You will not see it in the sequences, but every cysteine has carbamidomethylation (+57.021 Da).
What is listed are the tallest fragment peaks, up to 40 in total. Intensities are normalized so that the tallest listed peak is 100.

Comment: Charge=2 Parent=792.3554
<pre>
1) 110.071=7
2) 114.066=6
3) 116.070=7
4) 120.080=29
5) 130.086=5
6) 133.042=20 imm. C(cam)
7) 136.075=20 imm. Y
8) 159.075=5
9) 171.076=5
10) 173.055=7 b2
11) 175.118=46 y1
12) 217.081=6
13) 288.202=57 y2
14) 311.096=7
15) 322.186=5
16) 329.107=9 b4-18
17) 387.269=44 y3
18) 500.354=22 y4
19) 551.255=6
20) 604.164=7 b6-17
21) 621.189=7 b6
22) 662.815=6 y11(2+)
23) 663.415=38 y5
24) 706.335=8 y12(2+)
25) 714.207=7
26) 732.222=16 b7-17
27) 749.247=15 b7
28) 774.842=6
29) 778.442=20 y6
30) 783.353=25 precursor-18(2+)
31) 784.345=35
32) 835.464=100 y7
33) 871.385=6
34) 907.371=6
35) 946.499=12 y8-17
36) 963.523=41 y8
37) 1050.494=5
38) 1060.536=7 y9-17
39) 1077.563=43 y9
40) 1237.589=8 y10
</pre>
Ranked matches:
- GDSSCNQGDYLVLR	99%
Calculated monoisotopic mass: 1582.7046 Da; Matched intensity: 79%; Bond coverage: 12 of 13; Protein match: Cubilin (CUBN, O60494); Protein's organism: Homo sapiens; Neutral mass: 1582.696 Da

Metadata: Species of origin: Homo sapiens. Sample details: material: urine. Fragmented using HCD.